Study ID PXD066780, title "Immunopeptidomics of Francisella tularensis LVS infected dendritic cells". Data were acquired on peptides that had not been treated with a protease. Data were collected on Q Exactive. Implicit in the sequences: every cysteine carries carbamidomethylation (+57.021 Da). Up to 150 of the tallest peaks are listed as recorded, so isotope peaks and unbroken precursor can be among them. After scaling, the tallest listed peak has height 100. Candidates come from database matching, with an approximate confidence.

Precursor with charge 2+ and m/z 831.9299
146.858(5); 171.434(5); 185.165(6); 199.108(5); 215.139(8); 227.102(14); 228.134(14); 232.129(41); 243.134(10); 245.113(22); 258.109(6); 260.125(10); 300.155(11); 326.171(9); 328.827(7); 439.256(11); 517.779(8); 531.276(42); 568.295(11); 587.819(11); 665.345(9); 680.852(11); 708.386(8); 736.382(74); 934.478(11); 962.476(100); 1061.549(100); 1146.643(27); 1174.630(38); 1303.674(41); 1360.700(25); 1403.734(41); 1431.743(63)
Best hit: TIRYMAPEVLEGAVN, probability 99%
PTMs: none
Formula: C73H119N19O23S
Monoisotopic mass: 1661.8447 Da
Cleavages seen: 9 of 14
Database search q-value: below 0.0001
Source protein: Bone morphogenetic protein receptor type-2 (Bmpr2, O35607)
Residues: 379-393
Species: Mus musculus
Residues the ladder does not order: T1-I2, R3-M5, P7-E8, V14-N15
Peak identities:
| m/z | ion |
|---|---|
| 232.129 | y2+ |
| 215.139 | b2+ |
| 665.345 | b5+ |
| 736.382 | b6+ |
| 962.476 | b8+ |
| 1061.549 | b9+ |
| 531.276 | b9++ |
| 1174.630 | b10+ |
| 587.819 | b10++ |
| 1303.674 | b11+ |
| 1360.700 | b12+ |
| 680.852 | b12++ |
| 1431.743 | b13+ |
| 708.386 | a6+ |
| 934.478 | a8+ |
| 1403.734 | a13+ |
| 199.108 | internal-PE-CO |
| 227.102 | internal-PE |
| 228.134 | internal-GAV |
| 243.134 | internal-LE |
| 258.109 | internal-EGA |
| 300.155 | internal-LEG |
| 326.171 | internal-PEV |
| 439.256 | internal-PEVL |
| 568.295 | internal-PEVLE |